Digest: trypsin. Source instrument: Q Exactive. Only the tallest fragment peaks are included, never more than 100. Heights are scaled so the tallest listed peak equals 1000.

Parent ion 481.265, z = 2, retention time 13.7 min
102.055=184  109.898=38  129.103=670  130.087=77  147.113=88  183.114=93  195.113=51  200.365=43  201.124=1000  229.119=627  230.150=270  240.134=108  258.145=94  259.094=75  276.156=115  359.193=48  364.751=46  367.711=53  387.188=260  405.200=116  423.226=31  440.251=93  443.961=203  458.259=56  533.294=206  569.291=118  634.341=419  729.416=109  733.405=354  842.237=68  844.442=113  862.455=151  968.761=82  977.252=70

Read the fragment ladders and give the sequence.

The precursor is at m/z 481.265, its charge is 2+, and its neutral mass is 960.515 Da.

The y ladder begins at 19.018 (water plus a proton) and is read from the C-terminus:
y1 147.113: +128.095 = K
y2 276.156: +129.043 = E
y3 405.200: +129.044 = E
y4 533.294: +128.094 = K
y5 634.341: +101.047 = T
y6 733.405: +99.064 = V
y7 862.455: +129.050 = E
Step from the final y ion to the whole peptide (MH+): 99.07 = V

Matched to VEVTKEEK, 960.513 Da calc.

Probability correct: 99%
What each peak is:
m/z 102.055: imm E
m/z 129.103: y1-18
m/z 130.087: y1-17
m/z 147.113: y1
m/z 201.124: a2
m/z 229.119: b2
m/z 230.150: int. TK
m/z 258.145: y2-18
m/z 259.094: int. EE
m/z 276.156: y2
m/z 359.193: int. TKE
m/z 387.188: y3-18
m/z 405.200: y3
m/z 458.259: int. EVTK
m/z 533.294: y4
m/z 634.341: y5
m/z 733.405: y6
m/z 844.442: y7-18
m/z 862.455: y7